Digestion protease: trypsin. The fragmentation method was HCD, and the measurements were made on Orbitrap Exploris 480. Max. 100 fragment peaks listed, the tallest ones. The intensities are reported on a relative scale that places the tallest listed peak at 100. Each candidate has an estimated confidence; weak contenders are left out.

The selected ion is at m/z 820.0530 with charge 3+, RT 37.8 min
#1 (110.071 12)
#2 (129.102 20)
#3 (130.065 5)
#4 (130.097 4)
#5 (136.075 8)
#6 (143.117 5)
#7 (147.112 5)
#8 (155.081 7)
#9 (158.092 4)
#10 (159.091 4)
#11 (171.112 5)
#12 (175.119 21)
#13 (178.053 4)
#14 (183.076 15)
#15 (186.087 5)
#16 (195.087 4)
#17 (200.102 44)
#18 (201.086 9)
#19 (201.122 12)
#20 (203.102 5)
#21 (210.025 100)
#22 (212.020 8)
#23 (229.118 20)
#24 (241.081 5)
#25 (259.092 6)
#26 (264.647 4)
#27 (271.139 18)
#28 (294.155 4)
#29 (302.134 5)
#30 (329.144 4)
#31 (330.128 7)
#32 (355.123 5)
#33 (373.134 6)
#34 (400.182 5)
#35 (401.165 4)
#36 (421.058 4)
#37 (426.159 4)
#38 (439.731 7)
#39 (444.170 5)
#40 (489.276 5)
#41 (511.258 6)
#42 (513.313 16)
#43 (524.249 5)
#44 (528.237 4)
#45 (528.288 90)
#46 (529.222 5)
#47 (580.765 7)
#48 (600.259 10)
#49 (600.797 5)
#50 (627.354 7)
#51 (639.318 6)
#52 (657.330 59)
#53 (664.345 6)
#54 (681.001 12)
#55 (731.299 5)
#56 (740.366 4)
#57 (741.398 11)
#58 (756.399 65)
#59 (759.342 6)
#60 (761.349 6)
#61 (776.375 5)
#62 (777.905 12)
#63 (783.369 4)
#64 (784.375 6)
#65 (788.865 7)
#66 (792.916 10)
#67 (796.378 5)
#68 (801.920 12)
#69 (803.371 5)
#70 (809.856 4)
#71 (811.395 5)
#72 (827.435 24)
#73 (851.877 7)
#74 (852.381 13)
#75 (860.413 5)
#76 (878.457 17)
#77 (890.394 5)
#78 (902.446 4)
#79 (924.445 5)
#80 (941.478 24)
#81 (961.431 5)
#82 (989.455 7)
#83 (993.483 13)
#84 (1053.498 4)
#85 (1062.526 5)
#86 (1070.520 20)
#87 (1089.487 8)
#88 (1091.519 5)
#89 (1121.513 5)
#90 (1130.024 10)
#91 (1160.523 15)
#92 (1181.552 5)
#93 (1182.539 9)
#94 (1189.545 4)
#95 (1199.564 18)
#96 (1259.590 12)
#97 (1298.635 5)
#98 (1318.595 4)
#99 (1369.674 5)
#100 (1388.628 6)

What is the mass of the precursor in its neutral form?
Using (m/z − 1.00728) × 3, the mass is 2457.137 Da.

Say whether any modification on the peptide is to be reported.
No, none to report.

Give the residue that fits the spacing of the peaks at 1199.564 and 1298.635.
Gap of 99.071 observed, consistent with residue mass 99.068 for valine (V).

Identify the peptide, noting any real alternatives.
AQAEEAMKTEAVEENAVEPQQR
Estimated probability: 0.99
Other contenders: nothing close

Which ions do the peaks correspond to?
528.288 [y4] | 756.399 [y6] | 657.330 [y5] | 200.102 [b2] | 941.478 [y8] | 827.435 [y7] | 175.119 [y1] | 1070.520 [y9] | 229.118 [int VE] | 271.139 [b3] | 1199.564 [y10] | 183.076 [b2-NH3] | 1160.523 [b11] | 852.381 [b16²⁺+i] | 201.122 [int VE-CO] | 1259.590 [b12] | 600.259 [b6] | 1130.024 [y20²⁺] | 201.086 [int AE] | 1182.539 [y10-NH3] | 1089.487 [b10] | 851.877 [b16²⁺] | 330.128 [int AEE] | 580.765 [b11²⁺] | 511.258 [y4-NH3] | 759.342 [b14²⁺] | 1388.628 [b13] | 259.092 [int EE] | 639.318 [y5-H2O] | 373.134 [int EEN] | 241.081 [int EE-H2O] | 529.222 [b5] | 143.117 [int AV-CO] | 302.134 [int TEA] | 924.445 [y8-NH3] | 186.087 [int NA] | 1298.635 [y11] | 1121.513 [y20-NH3²⁺] | 171.112 [int AV] | 355.123 [int EEN-H2O] | 731.299 [b7] | 444.170 [int EENA] | 400.182 [b4] | 1369.674 [y12] | 1181.552 [y10-H2O] | 796.378 [y21³⁺] | 401.165 [int AEEA] | 158.092 [y1-NH3] | 1053.498 [y9-NH3] | 264.647 [y4²⁺] | 329.144 [int QAE]